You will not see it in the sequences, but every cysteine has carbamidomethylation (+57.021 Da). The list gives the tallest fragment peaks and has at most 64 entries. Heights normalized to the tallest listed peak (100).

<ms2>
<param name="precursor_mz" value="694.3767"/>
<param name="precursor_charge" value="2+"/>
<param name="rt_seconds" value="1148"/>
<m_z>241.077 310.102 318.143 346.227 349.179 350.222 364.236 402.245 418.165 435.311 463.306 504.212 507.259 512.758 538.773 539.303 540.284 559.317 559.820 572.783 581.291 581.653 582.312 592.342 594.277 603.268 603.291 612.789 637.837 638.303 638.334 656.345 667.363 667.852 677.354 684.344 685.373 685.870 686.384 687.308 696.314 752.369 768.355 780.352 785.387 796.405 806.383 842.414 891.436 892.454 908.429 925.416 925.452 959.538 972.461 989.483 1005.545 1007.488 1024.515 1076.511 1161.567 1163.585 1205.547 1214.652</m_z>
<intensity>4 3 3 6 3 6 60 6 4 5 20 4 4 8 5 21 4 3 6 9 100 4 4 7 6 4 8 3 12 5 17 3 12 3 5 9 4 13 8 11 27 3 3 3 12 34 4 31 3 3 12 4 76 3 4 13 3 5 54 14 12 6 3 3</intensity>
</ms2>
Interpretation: LLHVEEQHLNR, probability 99%
Mods: none
Chemical formula: C60H98N20O18
Monoisotopic mass: 1386.7368 Da
Precursor mass error: +1.5 ppm
Explained intensity: 65%
Neutral mass: 1386.739 Da
Peak labels:
* 402.245 = y3
* 539.303 = y4
* 667.363 = y5
* 796.405 = y6
* 925.452 = y7
* 1024.515 = y8
* 512.758 = y8^2
* 1161.567 = y9
* 581.291 = y9^2
* 637.837 = y10^2
* 364.236 = b3
* 463.306 = b4
* 592.342 = b5
* 908.429 = y7-NH3
* 1007.488 = y8-NH3
* 572.783 = y9-NH3^2
* 346.227 = b3-H2O
* 435.311 = a4
* 685.373 = precursor-H2O^2
* 685.870 = precursor-NH3^2
* 638.334 = y10^2+i

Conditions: The origin of the sample is Adineta vaga. The sample: material: whole animal soluble protein extract. Digestion enzyme: trypsin. Recorded on timsTOF Pro.